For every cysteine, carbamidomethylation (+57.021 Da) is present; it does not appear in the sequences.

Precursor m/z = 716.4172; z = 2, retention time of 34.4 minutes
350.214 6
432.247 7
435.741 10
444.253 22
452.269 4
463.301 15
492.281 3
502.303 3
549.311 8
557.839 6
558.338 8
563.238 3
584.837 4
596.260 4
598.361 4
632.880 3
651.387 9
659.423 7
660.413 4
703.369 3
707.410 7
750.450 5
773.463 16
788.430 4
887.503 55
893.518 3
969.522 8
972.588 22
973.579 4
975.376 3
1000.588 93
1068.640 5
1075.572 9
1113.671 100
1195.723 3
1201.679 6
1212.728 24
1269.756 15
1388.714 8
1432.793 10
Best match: LVHIPVNNILVGGS (prob. 99%)
Formula: C65H110N18O18
Calculated mass: 1430.8245 Da
Precursor error: -3.3 ppm
Bond coverage: 9 of 13
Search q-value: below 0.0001
Source protein: SecE/sec61-gamma protein (PDIGIT_LOCUS8706, A0A9W4UII0)
Location: 56-69
Protein's organism: Periconia digitata
Interpreted peaks:
350.214 6 b3
432.247 7 y5
435.741 10 b8-NH3++
444.253 22 b8++
452.269 4 unknown
463.301 15 b4
492.281 3 b9-NH3++
502.303 3 unknown
549.311 8 unknown
557.839 6 unknown
558.338 8 unknown
563.238 3 unknown
584.837 4 unknown
596.260 4 unknown
598.361 4 b11-NH3++
632.880 3 unknown
651.387 9 unknown
659.423 7 b6
660.413 4 unknown
703.369 3 unknown
707.410 7 prec-H2O++
750.450 5 unknown
773.463 16 b7
788.430 4 unknown
887.503 55 b8
893.518 3 unknown
969.522 8 y10
972.588 22 a9
973.579 4 unknown
975.376 3 unknown
1000.588 93 b9
1068.640 5 unknown
1075.572 9 unknown
1113.671 100 b10
1195.723 3 b11-NH3
1201.679 6 y12-H2O
1212.728 24 b11
1269.756 15 b12
1388.714 8 unknown
1432.793 10 unknown

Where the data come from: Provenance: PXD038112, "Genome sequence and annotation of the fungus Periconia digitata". The sample analysed here came from Periconia digitata. Sample conditions: strain: Y3 (CNCM I-4278); material: mycelium. Enzyme: trypsin. Acquisition was done on timsTOF Pro.